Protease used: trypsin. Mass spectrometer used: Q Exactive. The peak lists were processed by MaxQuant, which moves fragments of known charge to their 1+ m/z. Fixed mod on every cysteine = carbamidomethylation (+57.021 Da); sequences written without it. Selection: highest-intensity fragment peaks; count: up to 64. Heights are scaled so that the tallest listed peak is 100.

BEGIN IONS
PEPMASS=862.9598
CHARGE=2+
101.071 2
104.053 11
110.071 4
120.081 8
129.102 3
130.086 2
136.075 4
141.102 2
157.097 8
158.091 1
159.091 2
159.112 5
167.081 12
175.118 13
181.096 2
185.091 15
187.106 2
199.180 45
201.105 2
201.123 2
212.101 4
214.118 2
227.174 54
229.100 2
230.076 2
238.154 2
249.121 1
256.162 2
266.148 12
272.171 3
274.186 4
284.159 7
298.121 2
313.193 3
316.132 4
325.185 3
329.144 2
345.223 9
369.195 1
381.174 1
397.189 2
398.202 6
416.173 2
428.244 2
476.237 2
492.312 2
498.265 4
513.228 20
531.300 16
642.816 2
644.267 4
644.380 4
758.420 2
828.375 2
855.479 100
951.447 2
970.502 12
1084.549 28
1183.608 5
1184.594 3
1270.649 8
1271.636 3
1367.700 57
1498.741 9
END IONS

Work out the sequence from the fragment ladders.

The precursor sits at m/z 862.9598 with charge 2+, so the neutral mass is 1723.905 Da.

y ladder as read from the C-terminus, with water plus a proton (19.018) as the base:
y1 175.118: +156.100 = R
y2 274.186: +99.068 = V
y3 345.223: +71.037 = A
y4 531.300: +186.077 = W
y5 644.380: +113.080 = L/I
y6 758.420: +114.040 = N
y7 855.479: +97.059 = P
y8 970.502: +115.023 = D
y9 1084.549: +114.047 = N
y10 1183.608: +99.059 = V
y11 1270.649: +87.041 = S
y12 1367.700: +97.051 = P
y13 1498.741: +131.041 = M
Mass difference, last y ion to MH+: 226.17 = perhaps L/I + L/I

Reading, N- to C-terminus: {226.17}MPSVNDPNLWAVR (unresolved stretches are given as masses). Any L could be I.

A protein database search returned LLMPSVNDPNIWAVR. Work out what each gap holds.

226.17 Da is LL, whose residues add up to 226.168.
Its calculated mass is 1723.908 Da, and the precursor gives 1723.905.

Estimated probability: 99%
Identified fragments: Imm-M 104.05, int. PS-CO 157.10, y1-NH3 158.09, Imm-W 159.09, int. SV-CO 159.11, int. PS-H2O 167.08, y1 175.12, int. PS 185.09, int. SV 187.11, a2 199.18, int. MP-CO 201.11, int. PN 212.10, int. VN 214.12, b2 227.17, int. MP 229.10, int. ND 230.08, int. PSV-H2O 266.15, y2 274.19, int. PSV 284.16, int. MPS-H2O 298.12, int. MPS 316.13, int. PNI 325.19, int. VND 329.14, y3 345.22, int. PSVN 398.20, int. SVND 416.17, y7²⁺ 428.24, int. PSVND 513.23, y4 531.30, y5 644.38, y6 758.42, y7 855.48, y8 970.50, y9 1084.55, y10 1183.61, y11 1270.65, y12 1367.70, y13 1498.74